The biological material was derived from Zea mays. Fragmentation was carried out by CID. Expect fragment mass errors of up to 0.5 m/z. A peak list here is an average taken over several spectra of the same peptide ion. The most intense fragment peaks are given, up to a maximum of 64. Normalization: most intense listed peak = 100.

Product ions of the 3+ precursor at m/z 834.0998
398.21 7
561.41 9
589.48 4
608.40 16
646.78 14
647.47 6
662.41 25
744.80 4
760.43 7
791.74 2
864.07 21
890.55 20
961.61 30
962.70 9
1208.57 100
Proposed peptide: (tmt)-AAVHAVC(cam)GPTVSC(cam)ADITTLATR [0.90]
Molecular formula: C102[13C]4H179N30[15N]O34S2
Share of listed intensity explained: 84%
Order taken from the database: A1-H4, A5-V11, S12-C13, D15-I16, T18-R22
Fragment ions: 1208.57 -> y11, 961.61 -> y9, 662.41 -> y6, 890.55 -> y8, 608.40 -> b4, 646.78 -> b11^2+, 561.41 -> y5, 962.70 -> y9 M+1, 760.43 -> b6-H2O